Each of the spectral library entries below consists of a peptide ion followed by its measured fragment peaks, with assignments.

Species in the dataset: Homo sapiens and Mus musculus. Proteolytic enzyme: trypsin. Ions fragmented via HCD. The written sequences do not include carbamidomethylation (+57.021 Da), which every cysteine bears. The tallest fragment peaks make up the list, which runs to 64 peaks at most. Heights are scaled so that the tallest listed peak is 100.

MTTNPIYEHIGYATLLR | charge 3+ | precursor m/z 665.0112
110.071 20 immonium H
120.081 7
129.102 35
130.086 11
131.118 26
136.075 9 immonium Y
145.097 7 int(AT-CO)
147.113 14
157.134 7
160.079 45
169.133 7
173.092 7 int(AT)
175.121 13 y1
183.149 20 int(PI-CO)
185.092 8
186.087 11
187.144 7
197.129 8
204.080 11
205.100 32 a2
211.144 12 int(PI)
215.085 14 b2-H2O
216.097 15 int(TN)
226.118 15
232.075 6
233.096 26 b2
244.129 12
261.156 12
274.119 9
303.112 7
316.132 14 b3-H2O
430.173 13 b4-H2O
502.334 6 y4
503.251 9 int(PIYE)
515.950 9
522.301 12 y9^2
573.371 9 y5
640.306 12 b6-H2O
668.356 30 y11^2
721.393 16
724.898 12 y12^2
736.439 11 y6
753.396 9 int(PIYEHI)
762.424 10
763.418 7
773.424 100 y13^2
793.456 92 y7
801.098 8
830.447 24 y14^2
835.942 7
838.468 10
838.780 14
839.125 9
880.975 22 y15^2
906.539 38 y8
910.503 11
931.496 12 y16^2
1043.598 40 y9
1070.570 7
1172.636 28 y10
1184.629 6
1335.699 40 y11
1448.782 7 y12
1545.832 7 y13
How sure: 99%

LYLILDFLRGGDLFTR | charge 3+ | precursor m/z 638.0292
110.071 31
120.081 29 immonium F
129.066 7
129.102 28
130.086 11
136.076 49 immonium Y
147.113 18
159.077 7
159.092 6
173.128 7
175.119 15 y1
184.073 34
185.164 6
186.125 5
187.071 4
187.145 6
197.128 5
199.180 16 int(LI-CO)
201.124 8
203.122 13
215.140 5
227.176 8 int(LI)
235.145 5
240.098 9
242.152 5
244.092 5
249.160 57 a2
251.068 6
251.148 5
258.110 5
277.154 34 b2
359.195 20
375.215 4
390.179 4
390.242 14 b3
474.217 6
497.317 6
534.287 4
536.319 12 y4
571.812 5
591.324 24 y10^2
634.337 4
648.840 20 y11^2
660.296 10
705.380 52 y12^2
756.402 8
761.920 61 y13^2
765.381 6 y7
773.385 9
797.421 6
802.059 6
808.428 7
818.464 100 y14^2
826.964 7
865.960 5
872.451 15
899.993 25 y15^2
900.494 34 y15^2 M+1
942.465 27
987.514 6
1041.525 12
1100.618 6
1112.630 5
How sure: 99%